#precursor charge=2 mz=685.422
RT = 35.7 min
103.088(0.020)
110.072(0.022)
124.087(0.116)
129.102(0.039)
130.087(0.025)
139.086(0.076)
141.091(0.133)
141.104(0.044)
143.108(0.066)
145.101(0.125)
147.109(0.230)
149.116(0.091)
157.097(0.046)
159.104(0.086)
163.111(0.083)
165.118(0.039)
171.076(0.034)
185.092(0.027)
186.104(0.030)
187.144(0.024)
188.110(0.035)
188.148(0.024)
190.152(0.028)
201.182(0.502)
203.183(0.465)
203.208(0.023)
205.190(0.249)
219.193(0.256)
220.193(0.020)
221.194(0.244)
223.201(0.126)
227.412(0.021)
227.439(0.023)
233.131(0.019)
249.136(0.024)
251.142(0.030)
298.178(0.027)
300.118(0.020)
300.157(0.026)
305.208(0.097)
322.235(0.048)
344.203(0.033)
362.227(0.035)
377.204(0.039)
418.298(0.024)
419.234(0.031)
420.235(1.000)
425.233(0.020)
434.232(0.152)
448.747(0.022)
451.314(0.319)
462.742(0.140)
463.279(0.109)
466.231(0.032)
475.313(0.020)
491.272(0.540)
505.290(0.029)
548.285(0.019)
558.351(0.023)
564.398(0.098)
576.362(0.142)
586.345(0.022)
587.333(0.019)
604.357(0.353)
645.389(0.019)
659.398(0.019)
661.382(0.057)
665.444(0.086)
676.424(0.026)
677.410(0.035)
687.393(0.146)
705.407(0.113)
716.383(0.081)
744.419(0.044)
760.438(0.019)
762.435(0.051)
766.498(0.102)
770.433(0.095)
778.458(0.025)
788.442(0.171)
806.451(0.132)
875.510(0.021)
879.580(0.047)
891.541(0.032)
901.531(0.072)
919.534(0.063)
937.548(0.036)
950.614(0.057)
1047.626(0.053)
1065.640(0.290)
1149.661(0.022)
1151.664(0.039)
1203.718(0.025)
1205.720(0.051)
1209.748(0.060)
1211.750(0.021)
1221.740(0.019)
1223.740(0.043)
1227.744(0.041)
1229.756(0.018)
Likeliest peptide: (itraq8)-DALTTLK(itraq8)
Match confidence: fairly high, 90%
Modifications: an iTRAQ 8-plex tag on the N-terminus and an iTRAQ 8-plex tag on K7
Monoisotopic mass: 1368.8438 Da
Intensity explained: 42%
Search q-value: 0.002
Taxon: Capra hircus
Precursor neutral mass: 1368.829 Da
Residues the ladder does not order: none
Ions assigned: 451.314: y1, 564.398: y2, 665.444: y3, 766.498: y4, 879.580: y5, 950.614: y6, 420.235: b1, 491.272: b2, 604.357: b3, 705.407: b4, 806.451: b5, 919.534: b6, 586.345: b3-H2O, 687.393: b4-H2O, 788.442: b5-H2O, 901.531: b6-H2O, 463.279: a2, 576.362: a3, 677.410: a4, 778.458: a5, 891.541: a6, 676.424: precursor-H2O^2, 305.208: whole tag

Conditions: Taxon: Capra hircus. Peptides were produced with trypsin as the protease. MS instrument: Q Exactive HF.